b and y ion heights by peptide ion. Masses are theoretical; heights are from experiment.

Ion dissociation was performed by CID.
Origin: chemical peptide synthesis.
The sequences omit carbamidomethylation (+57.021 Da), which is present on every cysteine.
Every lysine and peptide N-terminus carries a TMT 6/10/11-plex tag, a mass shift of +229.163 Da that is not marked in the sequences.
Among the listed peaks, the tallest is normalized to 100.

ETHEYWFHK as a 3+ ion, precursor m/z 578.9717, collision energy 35
188.642|1 [y1++]
257.171|30 [y2++]
299.163|9 [b3++]
330.705|23 [y3++]
359.213|6 [b1]
363.685|38 [b4++]
376.276|56 [y1]
423.745|12 [y4++]
445.216|48 [b5++]
460.260|5 [b2]
505.276|28 [y5++]
513.335|100 [y2]
538.256|50 [b6++]
597.319|20 [b3]
611.790|54 [b7++]
638.327|2 [y7++]
660.403|55 [y3]
680.320|23 [b8++]
688.851|13 [y8++]
726.362|41 [b4]
846.482|16 [y4]
889.425|23 [b5]
1009.546|3 [y5]
1075.505|9 [b6]
1222.573|11 [b7]

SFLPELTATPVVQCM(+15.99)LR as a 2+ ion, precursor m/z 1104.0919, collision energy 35
317.202|5 [b1]
435.238|1 [y3]
464.271|37 [b2]
577.355|89 [b3]
595.269|4 [y4]
674.407|2 [b4]
723.328|4 [y5]
803.450|25 [b5]
815.918|2 [y14++]
822.396|4 [y6]
872.460|1 [y15++]
916.534|26 [b6]
1017.582|18 [b7]
1018.517|41 [y8]
1088.619|13 [b8]
1119.565|12 [y9]
1189.667|33 [b9]
1190.602|29 [y10]
1291.650|18 [y11]
1385.788|6 [b11]
1404.734|13 [y12]
1484.856|6 [b12]
1533.776|3 [y13]
1612.915|6 [b13]
1630.829|100 [y14]
1743.913|7 [y15]
1890.982|5 [y16]

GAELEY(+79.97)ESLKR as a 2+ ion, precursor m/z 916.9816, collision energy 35
287.192|12 [b1]
358.229|30 [b2]
431.271|1 [y5++]
487.271|83 [b3]
532.377|54 [y2]
552.786|4 [y6++]
600.355|44 [b4]
617.308|9 [y7++]
645.461|23 [y3]
673.850|13 [y8++]
729.398|98 [b5]
732.493|98 [y4]
738.371|9 [y9++]
773.889|24 [y10++]
829.926|100 [b10++]
861.536|40 [y5]
972.428|13 [b6]
1101.470|75 [b7]
1104.565|78 [y6]
1188.502|5 [b8]
1233.608|34 [y7]
1301.586|18 [b9]
1346.692|56 [y8]
1475.734|5 [y9]
1546.772|4 [y10]
1658.844|62 [b10]

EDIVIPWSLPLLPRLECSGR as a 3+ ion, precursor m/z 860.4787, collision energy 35
359.213|6 [b1]
474.240|40 [b2]
479.203|11 [y4]
487.745|3 [y8++]
544.287|2 [y9++]
587.324|20 [b3]
608.246|2 [y5]
649.356|11 [y11++]
686.392|44 [b4]
705.898|4 [y12++]
721.330|5 [y6]
749.414|5 [y13++]
799.476|69 [b5]
842.454|7 [y14++]
890.980|75 [y15++]
896.529|2 [b6]
930.053|2 [b14++]
947.522|31 [y16++]
974.484|4 [y8]
997.056|32 [y17++]
1051.117|14 [b16++]
1053.598|100 [y18++]
1082.608|2 [b7]
1087.568|1 [y9]
1111.112|27 [y19++]
1131.132|1 [b17++]
1169.640|5 [b8]
1203.159|8 [b19++]
1282.724|6 [b9]
1297.704|4 [y11]

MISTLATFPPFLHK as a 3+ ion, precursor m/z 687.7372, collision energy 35
257.171|4 [y2++]
313.713|3 [y3++]
361.211|2 [b1]
376.276|15 [y1]
387.247|2 [y4++]
435.774|8 [y5++]
474.295|7 [b2]
484.300|100 [y6++]
513.335|24 [y2]
557.834|10 [y7++]
561.327|2 [b3]
608.358|2 [y8++]
626.419|9 [y3]
643.877|3 [y9++]
662.374|10 [b4]
700.419|1 [y10++]
773.487|6 [y4]
775.459|11 [b5]
794.458|1 [y12++]
843.468|5 [b13++]
846.496|13 [b6]
870.540|28 [y5]
947.543|16 [b7]
967.593|42 [y6]
1094.612|12 [b8]
1114.661|2 [y7]

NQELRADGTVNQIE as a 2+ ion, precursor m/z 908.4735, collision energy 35
344.213|4 [b1]
472.272|4 [b2]
528.785|26 [b7++]
557.296|1 [b8++]
601.314|12 [b3]
602.314|4 [y5]
608.320|3 [y11++]
657.354|6 [b10++]
672.841|1 [y12++]
714.398|25 [b4]
760.384|8 [y7]
778.405|100 [b12++]
834.947|51 [b13++]
870.500|7 [b5]
875.411|2 [y8]
941.537|5 [b6]
946.448|1 [y9]
1056.564|48 [b7]
1102.549|3 [y10]
1113.585|3 [b8]
1214.633|3 [b9]
1215.633|8 [y11]
1313.701|6 [b10]
1344.675|2 [y12]
1427.744|4 [b11]
1472.734|2 [y13]
1555.803|1 [b12]

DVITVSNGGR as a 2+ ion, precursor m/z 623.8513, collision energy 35
175.119|5 [y1]
289.162|12 [y3]
295.156|2 [y6++]
345.197|100 [b1]
345.680|10 [y7++]
402.222|4 [y8++]
403.205|6 [y4]
444.266|59 [b2]
451.756|5 [y9++]
490.237|31 [y5]
557.350|71 [b3]
589.305|32 [y6]
658.397|47 [b4]
690.353|78 [y7]
757.466|49 [b5]
803.437|83 [y8]
844.498|29 [b6]
902.505|89 [y9]
958.541|25 [b7]
1015.562|12 [b8]
1072.584|49 [b9]

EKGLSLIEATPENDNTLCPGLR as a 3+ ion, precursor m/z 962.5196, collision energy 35
301.658|1 [y5++]
345.224|2 [y3]
359.213|4 [b1]
442.277|31 [y4]
443.792|14 [b4++]
487.308|17 [b5++]
600.392|2 [b7++]
602.308|26 [y5]
644.801|1 [y11++]
664.913|68 [b8++]
693.328|23 [y12++]
700.432|68 [b9++]
715.392|12 [y6]
716.471|6 [b2]
743.851|7 [y13++]
750.956|96 [b10++]
773.492|3 [b3]
779.370|1 [y14++]
799.482|4 [b11++]
816.440|11 [y7]
843.891|3 [y15++]
864.003|8 [b12++]
886.576|6 [b4]
900.433|7 [y16++]
921.025|13 [b13++]
930.483|50 [y8]
973.608|3 [b5]
978.538|9 [b14++]
1000.491|2 [y18++]
1035.560|8 [b15++]
1045.510|10 [y9]
1057.033|2 [y19++]
1086.083|4 [b16++]
1086.692|16 [b6]
1142.625|24 [b17++]
1159.552|13 [y10]
1199.776|11 [b7]
1264.173|1 [y21++]
1271.167|2 [b19++]
1288.595|5 [y11]
1299.678|3 [b20++]
1328.819|11 [b8]
1356.220|5 [b21++]
1385.648|100 [y12]
1399.856|10 [b9]
1486.695|15 [y13]
1500.904|24 [b10]
1557.733|9 [y14]
1686.775|6 [y15]
1799.859|2 [y16]

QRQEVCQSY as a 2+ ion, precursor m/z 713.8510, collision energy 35
269.113|4 [y2]
358.229|2 [b1]
386.219|25 [b4++]
397.172|3 [y3]
435.753|12 [b5++]
514.330|7 [b2]
515.769|30 [b6++]
557.202|12 [y4]
579.798|70 [b7++]
623.314|100 [b8++]
642.388|12 [b3]
656.271|3 [y5]
771.431|35 [b4]
870.500|34 [b5]
913.372|1 [y7]
1030.530|8 [b6]
1158.589|9 [b7]
1245.621|1 [b8]